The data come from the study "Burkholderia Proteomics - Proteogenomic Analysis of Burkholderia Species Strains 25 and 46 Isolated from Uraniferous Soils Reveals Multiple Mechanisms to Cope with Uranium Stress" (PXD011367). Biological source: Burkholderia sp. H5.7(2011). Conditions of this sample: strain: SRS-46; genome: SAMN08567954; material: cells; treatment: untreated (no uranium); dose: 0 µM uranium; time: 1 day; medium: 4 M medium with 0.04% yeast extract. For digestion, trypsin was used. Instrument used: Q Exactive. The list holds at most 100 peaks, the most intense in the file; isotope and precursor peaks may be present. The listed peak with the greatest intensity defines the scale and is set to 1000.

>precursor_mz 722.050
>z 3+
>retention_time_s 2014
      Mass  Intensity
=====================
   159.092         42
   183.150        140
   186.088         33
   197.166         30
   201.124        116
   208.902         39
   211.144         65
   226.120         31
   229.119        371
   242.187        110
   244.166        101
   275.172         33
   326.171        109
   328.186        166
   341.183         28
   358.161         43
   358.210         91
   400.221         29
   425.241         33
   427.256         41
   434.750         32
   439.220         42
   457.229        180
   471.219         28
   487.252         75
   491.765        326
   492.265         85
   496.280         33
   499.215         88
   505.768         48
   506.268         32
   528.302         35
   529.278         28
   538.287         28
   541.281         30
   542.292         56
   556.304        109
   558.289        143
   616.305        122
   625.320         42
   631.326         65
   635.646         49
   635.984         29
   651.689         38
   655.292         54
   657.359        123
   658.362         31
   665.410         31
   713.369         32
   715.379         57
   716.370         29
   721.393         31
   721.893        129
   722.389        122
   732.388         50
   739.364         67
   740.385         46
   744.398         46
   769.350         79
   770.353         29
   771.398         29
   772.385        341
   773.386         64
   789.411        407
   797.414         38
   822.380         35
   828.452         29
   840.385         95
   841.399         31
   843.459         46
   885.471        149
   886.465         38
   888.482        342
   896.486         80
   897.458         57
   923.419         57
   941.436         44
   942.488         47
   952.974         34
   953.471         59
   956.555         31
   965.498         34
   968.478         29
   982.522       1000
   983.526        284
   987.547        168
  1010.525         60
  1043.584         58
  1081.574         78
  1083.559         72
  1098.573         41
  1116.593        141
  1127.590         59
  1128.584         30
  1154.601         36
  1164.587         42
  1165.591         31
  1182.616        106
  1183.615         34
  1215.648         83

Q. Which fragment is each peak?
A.
244.166  y2+ +PK
358.210  y3+ +N
487.252  y4+ +E
558.289  y5+ +A
657.359  y6+ +V
772.385  y7+ +D
885.471  y8+ +L
982.522  y9+ +P
491.765  y9++
1083.559  y10+ +T
542.292  y10++
1154.601  y11+ +A
242.187  b2+ +LK
797.414  b9+
896.486  b10+ +V
1010.525  b11+ +N
505.768  b11++
1081.574  b12+ +A
541.281  b12++
1182.616  b13+ +T
341.183  y3-NH3+
965.498  y9-NH3+
952.974  y20-H2O++
953.471  y20-NH3++
631.326  b14-H2O++
716.370  prec-NH3+++
183.150  internal PL-CO
186.088  internal NA
201.124  internal LD-CO
211.144  internal PL
226.120  internal PGA
229.119  internal LD
326.171  internal PLD
328.186  internal LDV
425.241  internal PLDV
496.280  internal PLDVA
499.215  internal PGAGTN(+0.98)
625.320  internal PLDVAE
492.265  y9++ isotope
506.268  b11++ isotope
658.362  y6+ isotope
773.386  y7+ isotope
983.526  y9+ isotope
1183.615  b13+ isotope

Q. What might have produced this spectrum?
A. LKPGAGTN(+0.98)GVNATPLDVAENPK
P(correct): 0.90

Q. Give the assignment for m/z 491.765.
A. That peak, m/z 491.765, is y9++: the last 9 residues (PLDVAENPK), charge 2+.

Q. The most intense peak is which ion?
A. That's y9+ at m/z 982.522, in other words the last 9 residues (PLDVAENPK), charge 1+.